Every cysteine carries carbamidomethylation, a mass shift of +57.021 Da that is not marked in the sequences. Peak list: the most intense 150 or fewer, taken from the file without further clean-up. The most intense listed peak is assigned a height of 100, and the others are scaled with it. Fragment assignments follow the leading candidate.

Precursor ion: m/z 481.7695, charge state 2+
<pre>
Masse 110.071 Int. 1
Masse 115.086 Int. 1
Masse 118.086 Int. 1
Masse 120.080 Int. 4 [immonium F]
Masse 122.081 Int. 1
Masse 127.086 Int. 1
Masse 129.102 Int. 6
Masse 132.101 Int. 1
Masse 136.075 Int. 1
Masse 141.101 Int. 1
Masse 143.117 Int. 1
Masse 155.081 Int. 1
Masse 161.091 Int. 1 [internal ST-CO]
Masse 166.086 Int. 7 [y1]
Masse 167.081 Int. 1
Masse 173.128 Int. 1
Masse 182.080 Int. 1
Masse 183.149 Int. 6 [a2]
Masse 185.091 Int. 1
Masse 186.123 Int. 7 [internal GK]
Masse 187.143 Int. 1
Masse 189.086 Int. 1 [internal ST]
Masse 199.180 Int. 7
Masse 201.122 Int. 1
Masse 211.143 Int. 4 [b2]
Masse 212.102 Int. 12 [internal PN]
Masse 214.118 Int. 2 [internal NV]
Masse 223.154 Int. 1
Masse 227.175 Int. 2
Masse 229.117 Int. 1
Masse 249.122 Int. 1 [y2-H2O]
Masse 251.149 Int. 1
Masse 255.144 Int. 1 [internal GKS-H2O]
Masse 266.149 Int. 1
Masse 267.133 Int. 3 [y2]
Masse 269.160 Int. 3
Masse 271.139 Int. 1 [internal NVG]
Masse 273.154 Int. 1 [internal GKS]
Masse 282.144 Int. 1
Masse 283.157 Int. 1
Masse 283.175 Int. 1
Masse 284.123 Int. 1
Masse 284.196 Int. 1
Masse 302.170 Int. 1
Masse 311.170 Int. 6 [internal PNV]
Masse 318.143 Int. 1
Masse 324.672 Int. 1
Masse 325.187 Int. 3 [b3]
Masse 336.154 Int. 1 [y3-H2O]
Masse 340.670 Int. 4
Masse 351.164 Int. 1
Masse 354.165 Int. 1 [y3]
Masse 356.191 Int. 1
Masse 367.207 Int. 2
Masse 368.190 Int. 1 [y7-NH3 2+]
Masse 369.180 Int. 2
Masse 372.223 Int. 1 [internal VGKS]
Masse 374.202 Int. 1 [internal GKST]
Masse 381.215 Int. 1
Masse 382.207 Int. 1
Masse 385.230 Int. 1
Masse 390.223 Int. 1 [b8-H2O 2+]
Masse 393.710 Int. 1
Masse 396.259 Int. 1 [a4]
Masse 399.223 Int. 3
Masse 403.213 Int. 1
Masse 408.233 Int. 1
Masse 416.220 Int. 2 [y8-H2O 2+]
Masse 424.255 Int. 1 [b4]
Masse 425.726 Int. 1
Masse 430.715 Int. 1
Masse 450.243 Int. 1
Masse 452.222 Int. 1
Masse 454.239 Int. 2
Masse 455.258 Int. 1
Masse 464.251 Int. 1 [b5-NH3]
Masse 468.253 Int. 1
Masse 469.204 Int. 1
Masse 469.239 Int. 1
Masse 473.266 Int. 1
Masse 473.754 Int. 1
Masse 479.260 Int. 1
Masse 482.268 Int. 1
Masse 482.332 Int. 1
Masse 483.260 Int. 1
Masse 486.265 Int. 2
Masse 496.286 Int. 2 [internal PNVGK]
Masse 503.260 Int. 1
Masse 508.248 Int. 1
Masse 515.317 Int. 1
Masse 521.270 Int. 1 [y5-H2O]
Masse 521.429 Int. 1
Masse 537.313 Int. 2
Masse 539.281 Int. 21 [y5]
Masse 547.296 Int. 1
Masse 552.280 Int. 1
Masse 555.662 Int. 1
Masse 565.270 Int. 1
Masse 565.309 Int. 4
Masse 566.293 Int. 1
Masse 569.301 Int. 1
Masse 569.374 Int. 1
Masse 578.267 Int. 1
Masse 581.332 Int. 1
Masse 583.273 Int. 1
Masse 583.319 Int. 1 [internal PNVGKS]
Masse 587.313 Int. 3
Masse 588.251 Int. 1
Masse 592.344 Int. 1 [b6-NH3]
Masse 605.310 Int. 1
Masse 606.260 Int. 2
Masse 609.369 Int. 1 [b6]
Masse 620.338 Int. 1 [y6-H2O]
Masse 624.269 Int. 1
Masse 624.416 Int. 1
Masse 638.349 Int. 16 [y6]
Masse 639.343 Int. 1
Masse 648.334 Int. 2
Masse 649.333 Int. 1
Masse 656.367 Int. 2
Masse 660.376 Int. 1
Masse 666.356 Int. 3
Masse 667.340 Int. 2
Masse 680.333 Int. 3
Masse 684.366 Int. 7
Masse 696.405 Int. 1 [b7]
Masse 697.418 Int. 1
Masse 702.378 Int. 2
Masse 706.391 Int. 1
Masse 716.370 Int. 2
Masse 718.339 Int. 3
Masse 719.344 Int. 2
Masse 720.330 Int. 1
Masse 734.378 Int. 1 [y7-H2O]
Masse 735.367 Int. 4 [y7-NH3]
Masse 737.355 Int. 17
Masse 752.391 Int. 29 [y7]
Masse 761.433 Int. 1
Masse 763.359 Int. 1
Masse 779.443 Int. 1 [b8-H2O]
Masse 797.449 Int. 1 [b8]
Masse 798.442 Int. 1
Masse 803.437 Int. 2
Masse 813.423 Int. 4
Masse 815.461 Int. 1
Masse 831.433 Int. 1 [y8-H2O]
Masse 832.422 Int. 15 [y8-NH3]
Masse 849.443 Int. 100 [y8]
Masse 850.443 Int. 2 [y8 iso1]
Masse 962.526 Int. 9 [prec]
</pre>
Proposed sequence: LPNVGKSTF
How sure: secure, 99%
Alternative assignments: -
Monoisotopic mass: 961.5233 Da | Precursor mass error: +1.2 ppm | Matched intensity: 65% | Bonds covered: 7 of 8 | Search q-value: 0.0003 | Measured neutral mass: 961.524 Da

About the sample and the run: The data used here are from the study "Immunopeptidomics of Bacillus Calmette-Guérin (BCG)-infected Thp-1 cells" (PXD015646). The sample: organism: Homo sapiens infected with Mycobacterium bovis BCG; strain: THP-1; material: macrophage-like cells (PMA-differentiated); treatment: infection with BCG-GFP; extract: HLA class I-bound peptides (W6/32 immunoprecipitation); fraction: pooled odd HPLC fractions. Note that the peptides were measured with no protease digestion. Spectra from Orbitrap Fusion Lumos.